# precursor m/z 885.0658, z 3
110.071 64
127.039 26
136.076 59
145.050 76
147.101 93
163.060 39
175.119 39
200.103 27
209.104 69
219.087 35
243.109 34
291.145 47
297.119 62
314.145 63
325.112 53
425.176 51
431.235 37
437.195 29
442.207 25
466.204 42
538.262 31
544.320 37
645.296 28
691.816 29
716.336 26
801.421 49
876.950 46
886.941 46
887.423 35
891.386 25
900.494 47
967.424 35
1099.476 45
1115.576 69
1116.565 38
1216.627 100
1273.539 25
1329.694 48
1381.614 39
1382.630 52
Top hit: HAEQPASTSYAEPSVMGGHASYYGR
Posterior probability: 0.90
Formula: C114H165N33O39S
Calculated mass: 2652.1663 Da
Matched intensity: 27%
Cleavages seen: 7 of 24
Protein: Uncharacterized protein (CHLRE_12g511750v5, A8IKV8)
Residues: 73-97
Measured neutral mass: 2652.176 Da
Stretches of unproven order: H1-A2, E3-Q4, P5-E12, P13-M16, G17-H19, S21-G24
Assignments:
110.071 64 [imm. H]
127.039 26 [?]
136.076 59 [imm. Y]
145.050 76 [?]
147.101 93 [?]
163.060 39 [?]
175.119 39 [y1]
200.103 27 [?]
209.104 69 [b2]
219.087 35 [?]
243.109 34 [?]
291.145 47 [?]
297.119 62 [?]
314.145 63 [y5-H2O 2+]
325.112 53 [?]
425.176 51 [?]
431.235 37 [?]
437.195 29 [?]
442.207 25 [?]
466.204 42 [b4]
538.262 31 [?]
544.320 37 [?]
645.296 28 [y5]
691.816 29 [?]
716.336 26 [y6]
801.421 49 [?]
876.950 46 [?]
886.941 46 [?]
887.423 35 [?]
891.386 25 [b9-H2O]
900.494 47 [?]
967.424 35 [y9]
1099.476 45 [?]
1115.576 69 [?]
1116.565 38 [?]
1216.627 100 [?]
1273.539 25 [?]
1329.694 48 [?]
1381.614 39 [y13]
1382.630 52 [?]

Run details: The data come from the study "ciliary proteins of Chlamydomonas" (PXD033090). Taxon: Chlamydomonas reinhardtii. The sample: strain: 21gr (CC-1690, mt+); genotype: wild type; material: cilia. Cleavage enzyme: trypsin. MS instrument: Q Exactive HF | fragmentation: HCD.